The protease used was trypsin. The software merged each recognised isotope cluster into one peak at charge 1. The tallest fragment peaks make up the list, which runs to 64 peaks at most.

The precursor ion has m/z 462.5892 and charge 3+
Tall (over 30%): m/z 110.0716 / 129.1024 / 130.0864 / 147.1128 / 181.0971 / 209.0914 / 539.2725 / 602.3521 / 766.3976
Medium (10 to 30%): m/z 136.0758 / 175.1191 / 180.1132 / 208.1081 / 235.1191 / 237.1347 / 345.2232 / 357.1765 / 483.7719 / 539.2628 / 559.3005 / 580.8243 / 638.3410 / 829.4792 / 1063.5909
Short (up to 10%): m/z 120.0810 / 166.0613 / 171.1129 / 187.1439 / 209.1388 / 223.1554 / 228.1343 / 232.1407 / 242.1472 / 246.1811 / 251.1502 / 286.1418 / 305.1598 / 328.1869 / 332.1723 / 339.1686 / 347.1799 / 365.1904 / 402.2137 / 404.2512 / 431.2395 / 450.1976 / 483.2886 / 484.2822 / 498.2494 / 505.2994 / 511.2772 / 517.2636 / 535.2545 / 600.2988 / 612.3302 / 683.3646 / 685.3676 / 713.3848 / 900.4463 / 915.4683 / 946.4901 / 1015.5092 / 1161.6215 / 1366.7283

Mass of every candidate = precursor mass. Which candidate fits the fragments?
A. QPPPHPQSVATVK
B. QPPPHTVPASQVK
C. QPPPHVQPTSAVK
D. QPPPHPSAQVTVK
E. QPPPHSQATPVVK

Answer: C (QPPPHVQPTSAVK). b and y ions matched to peaks: 6 for A, 6 for B, 9 for C, 6 for D and 6 for E.

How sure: 0.99
Peak annotations:
110.0716 → imm H
209.0914 → b(2)-NH3
129.1024 → y(1)-H2O
147.1128 → y(1)
130.0864 → y(1)-NH3
602.3521 → y(6)
539.2725 → b(5)-H2O
766.3976 → b(7)-H2O
235.1191 → int. PH
208.1081 → b(2)-H2O
1063.5909 → y(10)
483.7719 → y(9)++
357.1765 → int. PTSA
559.3005 → int. PPHVQ
237.1347 → int. HV
829.4792 → y(8)
638.3410 → b(6)-H2O
580.8243 → y(11)++
713.3848 → y(7)-NH3
246.1811 → y(2)
402.2137 → b(4)-H2O
431.2395 → int. PPHV
332.1723 → int. PPH
404.2512 → y(4)
209.1388 → int. HV-CO
171.1129 → int. AV
286.1418 → int. PTS
228.1343 → int. VQ
305.1598 → b(3)-H2O
505.2994 → y(5)